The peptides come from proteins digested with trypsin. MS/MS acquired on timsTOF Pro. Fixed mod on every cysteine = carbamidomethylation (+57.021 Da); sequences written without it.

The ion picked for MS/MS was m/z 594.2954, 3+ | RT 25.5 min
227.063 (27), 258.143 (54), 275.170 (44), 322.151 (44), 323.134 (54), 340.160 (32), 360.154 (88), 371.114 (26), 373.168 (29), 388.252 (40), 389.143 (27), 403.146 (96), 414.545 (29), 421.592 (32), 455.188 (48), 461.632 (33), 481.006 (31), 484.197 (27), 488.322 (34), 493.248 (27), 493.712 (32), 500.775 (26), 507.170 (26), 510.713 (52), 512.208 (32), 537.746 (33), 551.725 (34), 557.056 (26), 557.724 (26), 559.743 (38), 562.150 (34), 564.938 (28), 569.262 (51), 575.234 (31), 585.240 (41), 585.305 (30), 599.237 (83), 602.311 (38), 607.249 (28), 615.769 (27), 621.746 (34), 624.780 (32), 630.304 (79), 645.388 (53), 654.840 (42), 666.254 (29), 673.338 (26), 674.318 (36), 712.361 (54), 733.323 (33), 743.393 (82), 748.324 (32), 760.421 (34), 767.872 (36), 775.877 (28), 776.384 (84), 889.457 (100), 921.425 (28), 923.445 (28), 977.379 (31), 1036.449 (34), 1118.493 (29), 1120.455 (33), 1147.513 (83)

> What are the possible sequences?
QTQDGSFKEDSAVIQK, probability 99%

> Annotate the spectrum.
258.143 [y2-NH3]; 275.170 [y2]; 340.160 [b3-H2O]; 373.168 [int(KED)]; 388.252 [y3]; 403.146 [int(EDSA)]; 455.188 [b4-H2O]; 500.775 [y9-NH3^2]; 512.208 [b5-H2O]; 559.743 [b10-H2O^2]; 599.237 [b6-H2O]; 645.388 [y6]; 654.840 [y12^2]; 712.361 [y13^2]; 743.393 [y7-NH3]; 760.421 [y7]; 767.872 [y14-NH3^2]; 776.384 [y14^2]; 889.457 [y8]

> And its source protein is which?
Complement C3-like (LOC113049880, A0A6P6K922, Carassius auratus), residues 1014 to 1029.